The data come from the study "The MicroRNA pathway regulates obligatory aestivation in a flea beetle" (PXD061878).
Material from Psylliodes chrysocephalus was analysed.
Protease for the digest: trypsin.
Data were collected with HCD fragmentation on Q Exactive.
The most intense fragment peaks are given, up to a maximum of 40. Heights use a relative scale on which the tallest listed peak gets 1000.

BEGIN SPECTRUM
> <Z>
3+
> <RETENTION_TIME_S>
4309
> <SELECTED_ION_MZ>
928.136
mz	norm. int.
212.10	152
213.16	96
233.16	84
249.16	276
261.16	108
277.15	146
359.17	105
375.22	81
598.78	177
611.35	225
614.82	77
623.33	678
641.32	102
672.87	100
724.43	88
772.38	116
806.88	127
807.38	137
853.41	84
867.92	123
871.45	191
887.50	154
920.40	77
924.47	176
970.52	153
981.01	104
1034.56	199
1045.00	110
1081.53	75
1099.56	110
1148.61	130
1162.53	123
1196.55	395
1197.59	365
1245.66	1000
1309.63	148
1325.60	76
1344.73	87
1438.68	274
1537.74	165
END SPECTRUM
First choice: IYGDFKELDDIEVPNFYIHVVEK, 99%
Chemical formula: C131H192N28O39
Intensity explained: 69%
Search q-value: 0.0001
Matched peaks: int. PN at 212.10, a(2) at 249.16, b(2) at 277.15, int. PNF at 359.17, y(3) at 375.22, b(10)++ at 598.78, y(5) at 611.35, y(10)-NH3++ at 614.82, y(10)++ at 623.33, y(11)++ at 672.87, y(6) at 724.43, int. PNFYIH at 772.38, b(7) at 853.41, y(7) at 887.50, y(8) at 1034.56, b(9) at 1081.53, y(9) at 1148.61, b(10) at 1196.55, y(10) at 1245.66, b(11) at 1309.63, y(11) at 1344.73, b(12) at 1438.68, b(13) at 1537.74